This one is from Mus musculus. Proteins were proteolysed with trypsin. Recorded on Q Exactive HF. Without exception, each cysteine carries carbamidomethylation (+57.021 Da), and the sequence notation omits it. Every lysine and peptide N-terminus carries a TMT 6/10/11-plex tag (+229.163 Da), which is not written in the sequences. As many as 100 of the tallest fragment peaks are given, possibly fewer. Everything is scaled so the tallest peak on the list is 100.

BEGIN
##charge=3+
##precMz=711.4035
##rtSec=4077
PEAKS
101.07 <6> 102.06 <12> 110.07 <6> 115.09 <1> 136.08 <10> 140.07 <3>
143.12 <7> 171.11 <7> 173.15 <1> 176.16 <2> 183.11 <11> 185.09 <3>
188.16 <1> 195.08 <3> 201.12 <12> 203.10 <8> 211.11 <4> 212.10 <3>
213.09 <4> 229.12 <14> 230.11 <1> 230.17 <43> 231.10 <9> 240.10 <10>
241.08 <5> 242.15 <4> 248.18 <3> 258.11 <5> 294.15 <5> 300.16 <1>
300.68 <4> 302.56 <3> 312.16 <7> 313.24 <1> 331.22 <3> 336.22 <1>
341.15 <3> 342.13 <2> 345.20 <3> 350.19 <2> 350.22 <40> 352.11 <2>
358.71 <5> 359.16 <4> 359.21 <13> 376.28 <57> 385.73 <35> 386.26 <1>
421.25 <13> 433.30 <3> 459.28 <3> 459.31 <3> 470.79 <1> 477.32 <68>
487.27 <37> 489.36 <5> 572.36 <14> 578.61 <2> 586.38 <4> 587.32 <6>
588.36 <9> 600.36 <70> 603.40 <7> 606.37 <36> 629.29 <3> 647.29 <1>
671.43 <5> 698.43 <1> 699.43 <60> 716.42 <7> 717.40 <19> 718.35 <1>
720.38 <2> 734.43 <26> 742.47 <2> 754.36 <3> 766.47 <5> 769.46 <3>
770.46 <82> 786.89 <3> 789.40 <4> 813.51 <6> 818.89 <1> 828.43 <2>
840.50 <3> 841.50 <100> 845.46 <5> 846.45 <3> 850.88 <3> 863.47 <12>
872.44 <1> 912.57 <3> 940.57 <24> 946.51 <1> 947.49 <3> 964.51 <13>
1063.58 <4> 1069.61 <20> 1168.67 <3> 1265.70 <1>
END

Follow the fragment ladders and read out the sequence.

In neutral form, the 3+ precursor at m/z 711.4035 has a mass of 2131.189 Da.

y series from the C-terminal end, starting value H2O + H+ (19.018):
y1 376.28: +357.26 = K(+229.16)
y2 477.32: +101.04 = T
y3 606.37: +129.05 = E
y4 734.43: +128.06 = Q
y5 863.47: +129.04 = E
y6 964.51: +101.04 = T
y7 1063.58: +99.07 = V
MH+ exceeds the last y ion by 1068.62, corresponding to a gap of unknown composition

b series, reading in from the N-terminus, initial value a proton (1.007):
b1 359.21: +358.20 = E with the terminal +229.16
b2 487.27: +128.06 = Q
b3 600.36: +113.09 = L/I
b4 699.43: +99.07 = V
b5 770.46: +71.03 = A
b6 841.50: +71.04 = A
b7 940.57: +99.07 = V
b8 1069.61: +129.04 = E
b9 1168.67: +99.06 = V

The matched sequence, EQIVAAVEVTEQETK, has a theoretical mass of 2131.178 Da. The steps do not tell L from I, so the letters chosen there are not shown by the ladders.

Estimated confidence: near certain, 99%
Explained peaks: 101.07 -> immonium Q | 102.06 -> immonium E | 143.12 -> int(VA-CO) | 171.11 -> int(VA) | 183.11 -> int(VT-H2O) | 201.12 -> int(VT) | 203.10 -> int(TE-CO) | 211.11 -> int(VE-H2O) | 213.09 -> int(TE-H2O) | 229.12 -> int(VE) | 230.11 -> int(EQ-CO) | 230.17 -> tag ion | 231.10 -> int(TE) | 240.10 -> int(EQ-H2O) | 242.15 -> int(QI) | 258.11 -> int(EQ) | 300.16 -> int(AVE) | 331.22 -> a(1)+ | 341.15 -> int(TEQ-H2O) | 358.71 -> y(4)-H2O++ | 359.16 -> int(TEQ) | 359.21 -> b(1)+ | 376.28 -> y(1)+ | 459.28 -> a(2)+ | 459.31 -> y(2)-H2O+ | 477.32 -> y(2)+ | 487.27 -> b(2)+ | 572.36 -> a(3)+ | 588.36 -> y(3)-H2O+ | 600.36 -> b(3)+ | 606.37 -> y(3)+ | 671.43 -> a(4)+ | 699.43 -> b(4)+ | 716.42 -> y(4)-H2O+ | 734.43 -> y(4)+ | 742.47 -> a(5)+ | 770.46 -> b(5)+ | 813.51 -> a(6)+ | 841.50 -> b(6)+ | 845.46 -> y(5)-H2O+ | 863.47 -> y(5)+ | 912.57 -> a(7)+ | 940.57 -> b(7)+ | 946.51 -> y(6)-H2O+ | 947.49 -> y(6)-NH3+ | 964.51 -> y(6)+ | 1063.58 -> y(7)+ | 1069.61 -> b(8)+ | 1168.67 -> b(9)+
Likely also present: IEDMAM[+15.9949]M[+15.9949]THLHEPAVLYNLK (4+, m/z 712.37): 489.36 -> y(2)+ | 587.32 -> b(3)+ | 603.40 -> y(3)+ | 766.47 -> y(4)+ | 789.40 -> b(5)+